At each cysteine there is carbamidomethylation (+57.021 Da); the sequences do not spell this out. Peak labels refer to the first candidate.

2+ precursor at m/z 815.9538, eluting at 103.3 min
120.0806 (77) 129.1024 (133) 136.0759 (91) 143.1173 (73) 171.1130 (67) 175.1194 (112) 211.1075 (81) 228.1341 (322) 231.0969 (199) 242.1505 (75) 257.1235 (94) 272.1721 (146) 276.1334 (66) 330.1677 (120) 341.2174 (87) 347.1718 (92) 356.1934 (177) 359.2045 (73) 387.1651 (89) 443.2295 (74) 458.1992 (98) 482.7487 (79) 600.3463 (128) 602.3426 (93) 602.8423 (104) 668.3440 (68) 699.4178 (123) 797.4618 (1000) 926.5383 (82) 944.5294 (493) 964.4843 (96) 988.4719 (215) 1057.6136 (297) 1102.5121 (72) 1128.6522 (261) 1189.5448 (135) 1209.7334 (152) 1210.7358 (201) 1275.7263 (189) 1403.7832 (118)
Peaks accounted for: y1 +R (175.1194); y8 (797.4618); y9 +F (944.5294); y10 +L (1057.6136); y11 +A (1128.6522); y12 +F (1275.7263); y13 +Q (1403.7832); b2 +VQ (228.1341); b3 +Q (356.1934); b2-NH3 (211.1075); int VA-CO (143.1173); int VA (171.1130); int VAA (242.1505); int QQ (257.1235); int QF (276.1334); int VVAA (341.2174); int QFA (347.1718); Imm-F (120.0806)
Rank 1: VQQFALFPGQVVAAR 0.99
PTMs: none; Formula: C76H119N21O19; Share of listed intensity explained: 59%; Species: Nematostella vectensis; Observed mass: 1629.893 Da

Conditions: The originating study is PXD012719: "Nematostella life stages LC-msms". Species sampled: Nematostella vectensis. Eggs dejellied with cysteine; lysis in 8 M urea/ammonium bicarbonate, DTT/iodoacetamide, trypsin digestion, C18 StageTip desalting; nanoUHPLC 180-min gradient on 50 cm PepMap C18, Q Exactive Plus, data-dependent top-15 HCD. Proteolytic enzyme: trypsin. MS/MS fragmentation: HCD.